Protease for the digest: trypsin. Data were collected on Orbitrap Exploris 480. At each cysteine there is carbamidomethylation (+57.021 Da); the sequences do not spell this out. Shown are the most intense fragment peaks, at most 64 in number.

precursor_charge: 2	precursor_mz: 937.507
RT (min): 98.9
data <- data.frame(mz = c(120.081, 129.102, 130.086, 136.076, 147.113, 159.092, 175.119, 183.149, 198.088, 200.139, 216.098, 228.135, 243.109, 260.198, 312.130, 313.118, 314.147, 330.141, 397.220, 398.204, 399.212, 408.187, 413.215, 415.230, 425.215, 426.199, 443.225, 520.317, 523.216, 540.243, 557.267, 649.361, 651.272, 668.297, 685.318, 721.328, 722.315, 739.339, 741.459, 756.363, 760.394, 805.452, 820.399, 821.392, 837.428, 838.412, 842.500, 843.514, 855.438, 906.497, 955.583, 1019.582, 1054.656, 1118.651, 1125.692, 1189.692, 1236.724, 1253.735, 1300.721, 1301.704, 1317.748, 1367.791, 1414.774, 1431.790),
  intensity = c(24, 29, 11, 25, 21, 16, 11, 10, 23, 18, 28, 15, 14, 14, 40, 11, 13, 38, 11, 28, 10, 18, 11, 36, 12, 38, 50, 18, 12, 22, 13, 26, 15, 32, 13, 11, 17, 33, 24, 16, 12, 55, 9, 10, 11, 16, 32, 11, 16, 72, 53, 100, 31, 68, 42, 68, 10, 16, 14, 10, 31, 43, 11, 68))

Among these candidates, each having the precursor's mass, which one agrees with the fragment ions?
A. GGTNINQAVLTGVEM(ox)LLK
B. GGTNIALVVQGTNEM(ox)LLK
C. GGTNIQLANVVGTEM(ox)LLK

Selected: A, GGTNINQAVLTGVEM(ox)LLK.

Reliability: 0.99
Annotation:
ion	m/z
y1	147.113
y2	260.198
y4	520.317
y5	649.361
y7	805.452
y8	906.497
y9	1019.582
y10	1118.651
y11	1189.692
y12	1317.748
y13	1431.790
b3	216.098
b4	330.141
b5	443.225
b6	557.267
b8	756.363
b9	855.438
y1-H2O	129.102
y1-NH3	130.086
y8-CH4SO	842.500
y9-CH4SO	955.583
y10-CH4SO	1054.656
y11-CH4SO	1125.692
y12-NH3	1300.721
y13-CH4SO	1367.791
y13-NH3	1414.774
b3-H2O	198.088
b4-H2O	312.130
b4-NH3	313.118
b5-H2O	425.215
b5-NH3	426.199
b6-NH3	540.243
b7-NH3	668.297
b8-NH3	739.339
b9-H2O	837.428
b9-NH3	838.412
a5	415.230
internal NI-CO	200.139
internal NI	228.135
internal NQ	243.109
internal NQA	314.147
internal NQAV	413.215